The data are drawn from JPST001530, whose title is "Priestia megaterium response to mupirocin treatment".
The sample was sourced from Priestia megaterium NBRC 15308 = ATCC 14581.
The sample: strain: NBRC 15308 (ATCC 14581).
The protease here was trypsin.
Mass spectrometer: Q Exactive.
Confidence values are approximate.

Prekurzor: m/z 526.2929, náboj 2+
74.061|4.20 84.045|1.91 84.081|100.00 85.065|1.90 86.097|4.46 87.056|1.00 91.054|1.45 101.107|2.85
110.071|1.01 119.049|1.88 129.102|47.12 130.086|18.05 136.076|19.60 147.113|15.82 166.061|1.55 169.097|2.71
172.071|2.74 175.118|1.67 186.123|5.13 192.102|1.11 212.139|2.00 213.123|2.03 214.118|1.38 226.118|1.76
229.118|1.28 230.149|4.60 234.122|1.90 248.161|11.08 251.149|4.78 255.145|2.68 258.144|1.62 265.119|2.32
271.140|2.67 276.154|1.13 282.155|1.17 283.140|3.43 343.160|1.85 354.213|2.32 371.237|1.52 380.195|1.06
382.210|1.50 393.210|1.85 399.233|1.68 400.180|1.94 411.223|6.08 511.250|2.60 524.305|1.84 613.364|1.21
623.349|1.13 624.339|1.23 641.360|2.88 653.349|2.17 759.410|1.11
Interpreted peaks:
y1 147.11
y2 248.16
y3 411.22
y4 524.31
y5 653.35
b2 186.12
b4 399.23
b6 641.36
y1-18 129.10
y1-17 130.09
y2-18 230.15
y3-18 393.21
b2-17 169.10
b3-18 282.16
b3-17 283.14
b4-17 382.21
b5-17 511.25
b6-18 623.35
b6-17 624.34
a1 101.11
a4 371.24
a6 613.36
internal GNV 271.14
internal NVE 343.16
internal GNVE 400.18
imm T 74.06
imm E-18 84.05
imm K-17 84.08
imm L/I 86.10
imm N 87.06
imm Y 136.08
Top candidate: KGNVEIYTK (99%)
Elemental formula: C47H78N12O15
Calculated mass: 1050.5710 Da
Precursor error: +0.3 ppm
Protein: Dihydrolipoyl dehydrogenase (lpdA, A0A0B6AH20)
Position in protein: 230-238
Protein's organism: Priestia megaterium
Measured neutral mass: 1050.571 Da
Order not shown by the fragments: K1-G2, N3-V4